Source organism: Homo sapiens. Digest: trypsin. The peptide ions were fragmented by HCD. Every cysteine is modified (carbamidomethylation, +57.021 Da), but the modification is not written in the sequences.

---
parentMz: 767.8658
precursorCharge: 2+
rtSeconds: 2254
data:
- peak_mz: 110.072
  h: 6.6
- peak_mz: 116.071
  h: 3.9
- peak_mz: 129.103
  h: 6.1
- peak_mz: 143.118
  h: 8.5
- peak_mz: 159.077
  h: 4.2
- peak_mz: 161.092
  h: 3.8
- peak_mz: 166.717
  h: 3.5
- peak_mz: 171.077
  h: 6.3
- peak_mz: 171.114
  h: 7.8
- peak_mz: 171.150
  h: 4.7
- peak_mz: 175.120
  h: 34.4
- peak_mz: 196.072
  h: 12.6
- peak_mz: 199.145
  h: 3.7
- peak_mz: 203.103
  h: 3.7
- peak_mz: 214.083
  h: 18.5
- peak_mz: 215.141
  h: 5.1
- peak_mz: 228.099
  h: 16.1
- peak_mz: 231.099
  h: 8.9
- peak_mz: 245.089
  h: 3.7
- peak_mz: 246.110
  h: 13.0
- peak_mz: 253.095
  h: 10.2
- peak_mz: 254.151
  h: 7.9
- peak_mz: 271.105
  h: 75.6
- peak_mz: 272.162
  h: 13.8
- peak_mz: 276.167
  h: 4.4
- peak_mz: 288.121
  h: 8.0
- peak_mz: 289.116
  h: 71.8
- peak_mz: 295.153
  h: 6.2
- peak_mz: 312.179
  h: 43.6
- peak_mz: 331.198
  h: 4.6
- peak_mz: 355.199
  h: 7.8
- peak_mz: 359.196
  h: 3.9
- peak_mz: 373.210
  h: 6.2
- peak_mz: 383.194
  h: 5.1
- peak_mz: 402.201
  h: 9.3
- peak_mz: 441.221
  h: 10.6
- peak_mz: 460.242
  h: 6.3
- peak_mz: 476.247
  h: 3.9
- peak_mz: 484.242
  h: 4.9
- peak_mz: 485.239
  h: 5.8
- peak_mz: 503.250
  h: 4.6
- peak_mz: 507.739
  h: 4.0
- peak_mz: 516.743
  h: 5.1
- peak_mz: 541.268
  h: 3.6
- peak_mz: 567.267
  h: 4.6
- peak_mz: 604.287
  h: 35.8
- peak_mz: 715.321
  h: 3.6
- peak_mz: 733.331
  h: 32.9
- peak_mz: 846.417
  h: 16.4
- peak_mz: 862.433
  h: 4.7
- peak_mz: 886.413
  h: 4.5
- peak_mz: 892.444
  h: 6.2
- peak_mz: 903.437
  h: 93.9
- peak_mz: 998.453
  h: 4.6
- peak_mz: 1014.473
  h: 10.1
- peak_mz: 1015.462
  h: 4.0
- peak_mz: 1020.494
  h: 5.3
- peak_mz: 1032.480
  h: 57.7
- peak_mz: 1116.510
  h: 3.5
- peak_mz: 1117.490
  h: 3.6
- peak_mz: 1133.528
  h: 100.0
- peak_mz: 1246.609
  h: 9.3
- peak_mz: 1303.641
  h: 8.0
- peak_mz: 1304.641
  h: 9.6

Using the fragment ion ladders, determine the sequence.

The precursor ion (m/z 767.8658, charge 2+) has a neutral mass of 1533.717 Da.

y series, C-terminal end first, starting from the mass of water plus a proton (19.018):
y1 175.120: +156.102 = R
y2 312.179: +137.059 = H
y3 441.221: +129.042 = E
y4 604.287: +163.066 = Y
y5 733.331: +129.044 = E
y6 846.417: +113.086 = L/I
y7 903.437: +57.020 = G
y8 1032.480: +129.043 = E
y9 1133.528: +101.048 = T
y10 1246.609: +113.081 = L/I
y11 1303.641: +57.032 = G
Mass difference, last y ion to MH+: 231.08 = a gap that could be A + C(+57.02)

b fragments, read from the N-terminus, starting with one proton (1.007):
b? 289.116: +288.109 = a gap that could be C(+57.02) + K, or C(+57.02) + Q
b? 402.201: +113.085 = L/I
b? 503.250: +101.049 = T

These steps get as far as <231.08>GLTEGLEYEHR, leaving the gaps open. L is written for L/I.

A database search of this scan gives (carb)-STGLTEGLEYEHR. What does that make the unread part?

(carb)-ST weighs 231.086, for the gap of 231.08.
Peptide mass: 1533.706 Da (calculated).

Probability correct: 0.99
Assignments: 110.072 -> imm. H, 143.118 -> int GL-CO, 159.077 -> int TG, 171.114 -> int GL, 175.120 -> y1, 203.103 -> int TE-CO, 214.083 -> b2-H2O, 215.141 -> int LT, 231.099 -> int TE, 254.151 -> int TGL-H2O, 271.105 -> b3-H2O, 272.162 -> int TGL, 288.121 -> int TEG, 289.116 -> b3, 295.153 -> y2-NH3, 312.179 -> y2, 373.210 -> int TGLT, 402.201 -> b4, 441.221 -> y3, 485.239 -> b5-H2O, 503.250 -> b5, 507.739 -> y8-H2O++, 516.743 -> y8++, 567.267 -> y9++, 604.287 -> y4, 715.321 -> y5-H2O, 733.331 -> y5, 846.417 -> y6, 886.413 -> y7-NH3, 903.437 -> y7, 1014.473 -> y8-H2O, 1015.462 -> y8-NH3, 1032.480 -> y8, 1116.510 -> y9-NH3, 1133.528 -> y9, 1246.609 -> y10, 1303.641 -> y11, 1304.641 -> y11 isotope